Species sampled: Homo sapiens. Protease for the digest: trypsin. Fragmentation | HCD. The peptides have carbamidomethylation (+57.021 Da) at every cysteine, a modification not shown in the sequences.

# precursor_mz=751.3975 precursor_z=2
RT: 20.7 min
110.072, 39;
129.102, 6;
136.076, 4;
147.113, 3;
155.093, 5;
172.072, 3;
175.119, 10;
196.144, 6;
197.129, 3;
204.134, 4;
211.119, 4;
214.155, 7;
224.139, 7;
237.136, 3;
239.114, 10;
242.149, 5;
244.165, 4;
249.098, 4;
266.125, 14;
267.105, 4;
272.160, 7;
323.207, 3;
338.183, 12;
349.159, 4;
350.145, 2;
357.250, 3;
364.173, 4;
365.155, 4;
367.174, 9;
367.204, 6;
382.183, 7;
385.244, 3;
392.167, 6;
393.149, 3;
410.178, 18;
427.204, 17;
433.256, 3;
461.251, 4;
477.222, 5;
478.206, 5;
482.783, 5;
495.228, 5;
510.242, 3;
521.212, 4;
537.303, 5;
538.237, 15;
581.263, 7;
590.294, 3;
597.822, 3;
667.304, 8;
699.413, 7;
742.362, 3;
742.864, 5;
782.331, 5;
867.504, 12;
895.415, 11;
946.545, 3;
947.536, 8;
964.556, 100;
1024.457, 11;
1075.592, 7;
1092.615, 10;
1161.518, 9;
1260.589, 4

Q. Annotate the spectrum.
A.
175.119  y1 +R
699.413  y6
867.504  y8 +PA
964.556  y9 +P
482.783  y9++
1092.615  y10 +Q
172.072  b1 +(carb)-Q
410.178  b3 +TH
538.237  b4 +Q
946.545  y9-H2O
947.536  y9-NH3
1075.592  y10-NH3
392.167  b3-H2O
393.149  b3-NH3
521.212  b4-NH3
382.183  a3
510.242  a4
211.119  internal TH-CO
239.114  internal TH
266.125  internal HQ
349.159  internal THQ-H2O
367.174  internal THQ
110.072  immonium H

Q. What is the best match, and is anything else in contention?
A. (carb)-QTHQPPAPNSLIR
Confidence: 0.99

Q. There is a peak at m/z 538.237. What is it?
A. The signal at m/z 538.237 corresponds to b4, namely the first 4 residues (QTHQ), charge 1+.

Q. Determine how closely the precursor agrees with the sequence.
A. The error is +0.5 ppm relative to the theoretical m/z of 751.3971.

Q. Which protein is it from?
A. Complement C1q subcomponent subunit C (C1QC, P02747), residues 127 to 139.